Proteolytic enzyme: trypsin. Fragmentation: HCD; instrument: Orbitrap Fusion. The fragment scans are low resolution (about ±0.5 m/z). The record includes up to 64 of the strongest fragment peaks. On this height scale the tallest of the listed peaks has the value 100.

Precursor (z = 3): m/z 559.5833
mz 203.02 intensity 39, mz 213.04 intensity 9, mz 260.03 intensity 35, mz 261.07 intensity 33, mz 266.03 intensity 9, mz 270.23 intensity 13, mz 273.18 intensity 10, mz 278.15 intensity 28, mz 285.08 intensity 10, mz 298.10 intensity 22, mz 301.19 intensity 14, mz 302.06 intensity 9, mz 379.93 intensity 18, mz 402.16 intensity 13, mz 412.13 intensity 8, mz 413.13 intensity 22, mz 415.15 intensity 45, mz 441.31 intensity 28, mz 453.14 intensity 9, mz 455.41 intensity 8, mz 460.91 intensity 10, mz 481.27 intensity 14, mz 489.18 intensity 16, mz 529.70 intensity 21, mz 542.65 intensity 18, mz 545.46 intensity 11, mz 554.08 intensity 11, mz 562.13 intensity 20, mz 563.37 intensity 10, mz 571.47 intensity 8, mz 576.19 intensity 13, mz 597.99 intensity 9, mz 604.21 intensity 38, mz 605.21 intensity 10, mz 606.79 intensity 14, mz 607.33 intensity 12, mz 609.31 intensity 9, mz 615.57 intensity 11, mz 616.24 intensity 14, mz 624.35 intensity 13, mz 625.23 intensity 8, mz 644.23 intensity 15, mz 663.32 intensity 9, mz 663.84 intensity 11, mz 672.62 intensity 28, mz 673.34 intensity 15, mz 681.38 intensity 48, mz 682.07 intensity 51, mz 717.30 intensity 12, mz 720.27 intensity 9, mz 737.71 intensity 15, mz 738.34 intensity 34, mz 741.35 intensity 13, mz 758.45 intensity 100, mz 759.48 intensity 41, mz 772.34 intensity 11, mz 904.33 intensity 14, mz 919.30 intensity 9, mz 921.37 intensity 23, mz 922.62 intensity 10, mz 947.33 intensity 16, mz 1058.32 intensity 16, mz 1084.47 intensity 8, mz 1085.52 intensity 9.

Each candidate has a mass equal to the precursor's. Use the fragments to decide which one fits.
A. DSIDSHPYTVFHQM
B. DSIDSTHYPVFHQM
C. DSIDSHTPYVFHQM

(B)
Ion matches (b and y): 6 for A, 13 for B and 9 for C.

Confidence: high
Matched peaks: 203.02 [b(2)], 260.03 [y(2)-H2O], 278.15 [y(2)], 298.10 [b(3)-H2O], 413.13 [b(4)-H2O], 415.15 [y(3)], 529.70 [y(8)++], 562.13 [y(4)], 571.47 [y(9)-H2O++], 644.23 [y(5)-NH3], 681.38 [y(11)++], 738.34 [y(12)++], 741.35 [y(6)-NH3], 758.45 [y(6)], 759.48 [y(6) 13C], 919.30 [b(8)], 921.37 [y(7)], 1058.32 [y(8)]